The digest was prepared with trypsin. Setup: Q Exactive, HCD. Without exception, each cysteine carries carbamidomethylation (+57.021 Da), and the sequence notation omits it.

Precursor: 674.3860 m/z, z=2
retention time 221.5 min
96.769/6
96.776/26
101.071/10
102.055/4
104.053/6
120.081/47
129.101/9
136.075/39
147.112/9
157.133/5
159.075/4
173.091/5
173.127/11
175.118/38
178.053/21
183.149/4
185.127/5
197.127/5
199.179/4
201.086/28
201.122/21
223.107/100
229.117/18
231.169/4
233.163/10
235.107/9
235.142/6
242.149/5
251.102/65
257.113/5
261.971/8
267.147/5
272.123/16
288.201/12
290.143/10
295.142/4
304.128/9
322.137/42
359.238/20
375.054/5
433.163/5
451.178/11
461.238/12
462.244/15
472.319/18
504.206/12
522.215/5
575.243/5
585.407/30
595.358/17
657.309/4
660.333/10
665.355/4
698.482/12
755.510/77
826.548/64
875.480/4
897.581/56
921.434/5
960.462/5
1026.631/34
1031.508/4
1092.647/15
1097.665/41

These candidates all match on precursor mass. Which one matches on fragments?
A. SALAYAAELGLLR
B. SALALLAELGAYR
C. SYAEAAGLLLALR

C, i.e. SYAEAAGLLLALR. Matches (b and y ions) = 4 for A, 3 for B and 15 for C.

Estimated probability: 0.99
Peaks accounted for: 175.118 = y1, 288.201 = y2, 359.238 = y3, 472.319 = y4, 585.407 = y5, 698.482 = y6, 755.510 = y7, 826.548 = y8, 897.581 = y9, 1026.631 = y10, 1097.665 = y11, 251.102 = b2, 322.137 = b3, 451.178 = b4, 522.215 = b5, 304.128 = b3-H2O, 433.163 = b4-H2O, 504.206 = b5-H2O, 575.243 = b6-H2O, 223.107 = a2, 157.133 = internal LA-CO, 173.091 = internal AE-CO, 185.127 = internal LA, 201.086 = internal AE, 235.107 = internal YA, 242.149 = internal AGL, 272.123 = internal AEA, 102.055 = imm E, 136.075 = imm Y